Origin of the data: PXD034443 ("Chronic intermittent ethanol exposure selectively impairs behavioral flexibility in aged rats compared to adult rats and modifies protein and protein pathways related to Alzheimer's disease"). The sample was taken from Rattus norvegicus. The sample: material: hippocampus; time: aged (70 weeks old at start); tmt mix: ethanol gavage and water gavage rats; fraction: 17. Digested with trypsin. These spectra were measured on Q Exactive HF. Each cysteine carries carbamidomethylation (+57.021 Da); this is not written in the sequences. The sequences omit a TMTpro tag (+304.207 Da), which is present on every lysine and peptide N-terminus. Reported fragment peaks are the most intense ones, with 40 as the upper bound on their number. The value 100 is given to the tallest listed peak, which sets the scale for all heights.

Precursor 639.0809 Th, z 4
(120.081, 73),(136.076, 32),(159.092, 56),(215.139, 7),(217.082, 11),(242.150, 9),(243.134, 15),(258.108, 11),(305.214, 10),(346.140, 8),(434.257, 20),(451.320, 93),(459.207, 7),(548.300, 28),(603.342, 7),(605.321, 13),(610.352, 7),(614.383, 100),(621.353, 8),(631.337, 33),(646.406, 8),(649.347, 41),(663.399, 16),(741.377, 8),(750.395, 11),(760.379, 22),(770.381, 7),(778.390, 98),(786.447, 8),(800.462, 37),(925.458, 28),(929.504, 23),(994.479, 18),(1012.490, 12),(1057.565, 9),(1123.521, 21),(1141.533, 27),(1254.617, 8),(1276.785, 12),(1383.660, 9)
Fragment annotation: 451.320 (y1 +K); 614.383 (y2 +Y); 800.462 (y3 +W); 929.504 (y4 +E); 1057.565 (y5 +Q); 434.257 (b1 +E); 548.300 (b2 +N); 649.347 (b3 +T); 778.390 (b4 +E); 925.458 (b5 +F); 1012.490 (b6 +S); 1141.533 (b7 +E); 1254.617 (b8 +L); 1383.660 (b9 +E); 631.337 (b3-18); 760.379 (b4-18); 994.479 (b6-18); 1123.521 (b7-18); 621.353 (a3); 750.395 (a4); 215.139 (int EL-28); 217.082 (int SE); 242.150 (int LQ); 243.134 (int EL); 258.108 (int QE); 459.207 (int SELE); 120.081 (immonium F); 136.076 (immonium Y); 159.092 (immonium W); 305.214 (intact tag)
Candidates, best first:
- ENTEFSELELQEWYK | 0.99
Modifications: only the fixed ones
Formula: C104[13C]14H175N21[15N]4O37
Calculated mass: 2552.2932 Da
Error: +0.5 ppm
Intensity explained: 91%
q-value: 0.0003
Order not fixed by the main ion series: none